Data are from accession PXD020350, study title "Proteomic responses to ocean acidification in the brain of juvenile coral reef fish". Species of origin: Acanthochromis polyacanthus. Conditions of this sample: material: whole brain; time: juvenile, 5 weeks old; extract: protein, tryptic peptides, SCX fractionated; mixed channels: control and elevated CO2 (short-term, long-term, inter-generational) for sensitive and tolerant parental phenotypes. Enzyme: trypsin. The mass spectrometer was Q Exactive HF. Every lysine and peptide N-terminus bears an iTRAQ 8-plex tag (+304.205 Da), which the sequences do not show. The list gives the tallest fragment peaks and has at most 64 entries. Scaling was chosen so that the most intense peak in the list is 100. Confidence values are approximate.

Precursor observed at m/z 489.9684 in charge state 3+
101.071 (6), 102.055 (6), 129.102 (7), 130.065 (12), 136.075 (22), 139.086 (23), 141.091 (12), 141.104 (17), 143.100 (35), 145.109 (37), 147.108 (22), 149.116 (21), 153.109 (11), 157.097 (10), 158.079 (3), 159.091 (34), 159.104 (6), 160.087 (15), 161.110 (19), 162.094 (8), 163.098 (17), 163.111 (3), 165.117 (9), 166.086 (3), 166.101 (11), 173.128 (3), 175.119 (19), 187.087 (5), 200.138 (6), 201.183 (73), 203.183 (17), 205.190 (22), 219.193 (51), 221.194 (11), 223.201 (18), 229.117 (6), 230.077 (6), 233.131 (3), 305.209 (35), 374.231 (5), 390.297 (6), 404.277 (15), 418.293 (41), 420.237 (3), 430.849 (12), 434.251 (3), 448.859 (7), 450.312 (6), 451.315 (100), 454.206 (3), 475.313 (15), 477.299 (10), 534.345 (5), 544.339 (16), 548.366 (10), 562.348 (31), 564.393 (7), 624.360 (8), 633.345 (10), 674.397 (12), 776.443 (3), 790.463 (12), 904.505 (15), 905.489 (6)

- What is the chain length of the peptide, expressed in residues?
  8 residues.

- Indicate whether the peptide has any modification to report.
  No, none.

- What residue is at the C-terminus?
  Lysine, written K.

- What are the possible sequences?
    IGSIDNIK | very strong, 98%

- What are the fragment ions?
  451.315	y1
564.393	y2
418.293	b1
475.313	b2
562.348	b3
790.463	b5
904.505	b6
776.443	y4-NH3
544.339	b3-H2O
390.297	a1
534.345	a3
305.209	tag ion

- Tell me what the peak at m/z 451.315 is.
  Assignment for m/z 451.315: y1, i.e. the last residue (K), charge 1+.

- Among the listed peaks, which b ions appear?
  b1, b2, b3, b5 and b6.

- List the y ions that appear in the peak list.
  y1 and y2.

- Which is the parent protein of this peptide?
  Microtubule-associated protein (A0A3Q1ESE8), residues 937 to 944; it is shared, with other genes numbering 4.